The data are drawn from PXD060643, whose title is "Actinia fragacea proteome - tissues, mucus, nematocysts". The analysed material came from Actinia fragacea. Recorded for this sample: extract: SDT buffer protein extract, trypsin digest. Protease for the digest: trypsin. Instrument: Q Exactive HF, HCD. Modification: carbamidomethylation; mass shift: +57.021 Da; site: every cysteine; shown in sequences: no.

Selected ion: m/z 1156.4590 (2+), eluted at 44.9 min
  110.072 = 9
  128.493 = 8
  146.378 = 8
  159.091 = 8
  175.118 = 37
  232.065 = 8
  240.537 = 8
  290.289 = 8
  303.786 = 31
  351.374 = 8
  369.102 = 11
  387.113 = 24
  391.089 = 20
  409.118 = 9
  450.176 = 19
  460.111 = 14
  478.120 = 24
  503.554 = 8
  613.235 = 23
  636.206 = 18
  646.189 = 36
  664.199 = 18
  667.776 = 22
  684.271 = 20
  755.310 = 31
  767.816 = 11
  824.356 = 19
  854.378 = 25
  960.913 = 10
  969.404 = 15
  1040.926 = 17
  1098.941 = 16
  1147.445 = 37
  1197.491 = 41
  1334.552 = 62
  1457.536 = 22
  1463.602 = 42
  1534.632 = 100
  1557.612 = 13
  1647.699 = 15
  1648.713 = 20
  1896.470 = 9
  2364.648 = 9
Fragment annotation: H immonium = 110.072, W immonium = 159.091, y1 = 175.118, b3 = 391.089, y3 = 450.176, b4-H2O = 460.111, b4 = 478.120, y4 = 613.235, a5 = 636.206, b5-H2O = 646.189, b5 = 664.199, y11++ = 667.776, y5 = 684.271, y6 = 755.310, y13++ = 767.816, y14++ = 824.356, y7 = 854.378, y16++ = 960.913, y8 = 969.404, y17++ = 1040.926, precursor-NH3++ = 1147.445, y10 = 1197.491, y11 = 1334.552, b12 = 1457.536, y13 = 1534.632, y14 = 1647.699, y14 isotope = 1648.713
Leading candidate: DDCSWIAEHNNDVAAYCDR as its M+1 isotope (probable, 90%)
Calculated mass: 2309.9066 Da; Intensity explained: 76%; Order not fixed by the main ion series: A7-E8, C17-D18